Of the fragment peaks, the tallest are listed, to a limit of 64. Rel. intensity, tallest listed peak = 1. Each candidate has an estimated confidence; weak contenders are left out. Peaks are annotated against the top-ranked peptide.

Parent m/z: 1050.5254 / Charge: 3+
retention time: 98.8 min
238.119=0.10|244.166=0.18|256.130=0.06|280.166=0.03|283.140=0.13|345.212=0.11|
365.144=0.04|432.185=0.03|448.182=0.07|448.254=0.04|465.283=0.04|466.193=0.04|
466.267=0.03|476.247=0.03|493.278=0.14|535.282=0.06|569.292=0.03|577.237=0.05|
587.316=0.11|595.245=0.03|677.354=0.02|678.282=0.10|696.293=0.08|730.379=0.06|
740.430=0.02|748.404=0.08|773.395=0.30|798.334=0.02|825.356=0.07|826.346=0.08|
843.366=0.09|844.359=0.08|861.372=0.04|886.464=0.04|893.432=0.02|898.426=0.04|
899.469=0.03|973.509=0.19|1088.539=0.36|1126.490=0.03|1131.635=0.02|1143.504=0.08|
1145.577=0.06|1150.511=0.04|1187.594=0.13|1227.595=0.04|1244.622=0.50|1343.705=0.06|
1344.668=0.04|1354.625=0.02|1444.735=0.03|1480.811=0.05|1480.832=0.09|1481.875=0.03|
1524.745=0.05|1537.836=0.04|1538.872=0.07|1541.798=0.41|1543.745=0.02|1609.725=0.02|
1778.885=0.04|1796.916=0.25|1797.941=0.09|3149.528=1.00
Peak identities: [(244.166, "y(2)"), (345.212, "y(3)"), (587.316, "y(5)"), (773.395, "y(6)"), (886.464, "y(7)"), (973.509, "y(8)"), (1088.539, "y(9)"), (1187.594, "y(10)"), (1244.622, "y(11)"), (1343.705, "y(12)"), (1444.735, "y(13)"), (1541.798, "y(14)"), (1796.916, "y(17)"), (365.144, "b(3)"), (466.193, "b(4)"), (861.372, "b(7)"), (1143.504, "b(10)"), (1227.595, "y(11)-NH3"), (1524.745, "y(14)-NH3"), (1778.885, "y(17)-H2O"), (448.182, "b(4)-H2O"), (595.245, "b(5)-H2O"), (696.293, "b(6)-H2O"), (843.366, "b(7)-H2O"), (844.359, "b(7)-NH3"), (1126.490, "b(10)-NH3"), (238.119, "internal PSA-H2O"), (256.130, "internal PSA"), (283.140, "internal PNA"), (466.267, "internal PLPSA"), (493.278, "internal PNAPL"), (569.292, "internal PTVGVD")]
Suggested sequence: NSYTFTFPNAPLPSAPTVGVDSIWNQTPK
Reliability: 0.99
Other contenders: none found
Mods: none
Molecular formula: C145H213N35O44
Monoisotopic mass: 3148.5506 Da
Error: +1.2 ppm
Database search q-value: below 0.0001
Source protein: Serine hydrolase domain-containing protein (SMACR_03778, A0A8S8ZE55)
Precursor neutral mass: 3148.554 Da
Order taken from the database: N1-Y3, F5-F7, P8-A10, P11-L12, P13-A15, N25-Q26, P28-K29

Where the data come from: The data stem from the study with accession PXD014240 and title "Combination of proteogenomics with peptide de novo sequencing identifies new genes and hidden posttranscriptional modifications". Source species: Sordaria macrospora. Conditions of this sample: strain: R19027 (wild type); genotype: wild type; genome: PRJNA391581; material: mycelium; time: 7 days; medium: BMM liquid medium; method: trypsin digestion, pH 8. Proteins were cut into peptides with trypsin.